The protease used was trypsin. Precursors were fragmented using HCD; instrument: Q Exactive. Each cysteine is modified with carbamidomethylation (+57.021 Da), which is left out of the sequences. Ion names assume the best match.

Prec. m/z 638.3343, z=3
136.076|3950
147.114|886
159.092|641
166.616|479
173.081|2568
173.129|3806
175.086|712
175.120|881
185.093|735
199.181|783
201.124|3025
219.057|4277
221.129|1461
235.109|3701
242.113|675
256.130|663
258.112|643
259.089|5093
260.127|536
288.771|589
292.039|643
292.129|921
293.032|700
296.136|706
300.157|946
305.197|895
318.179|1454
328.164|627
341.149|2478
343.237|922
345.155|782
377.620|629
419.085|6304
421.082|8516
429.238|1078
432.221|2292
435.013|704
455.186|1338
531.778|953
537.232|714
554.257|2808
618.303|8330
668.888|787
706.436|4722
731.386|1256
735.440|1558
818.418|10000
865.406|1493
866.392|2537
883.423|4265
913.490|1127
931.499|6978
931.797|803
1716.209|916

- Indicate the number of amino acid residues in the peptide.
  Peptide length = 17 residues.

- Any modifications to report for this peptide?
  No, none to report.

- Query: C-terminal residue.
  Lysine (K)

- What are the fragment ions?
  147.114 (y1 +K), 318.179 (y3 +NG), 432.221 (y4 +N), 618.303 (y5 +W), 731.386 (y6 +I), 818.418 (y7 +S), 931.499 (y8 +I), 201.124 (b2 +VT), 429.238 (b4 +ID), 883.423 (b8), 913.490 (y8-H2O), 865.406 (b8-H2O), 866.392 (b8-NH3), 173.129 (a2), 328.164 (int NNV), 341.149 (int PEN), 554.257 (int PENNV), 159.092 (Imm-W)

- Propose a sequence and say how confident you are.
  VTIDPENNVISIWNNGK
Certainty: high, 99%

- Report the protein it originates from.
  DNA topoisomerase 2-alpha (Top2a, Q01320), residues 106 to 122.

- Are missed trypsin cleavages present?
  None.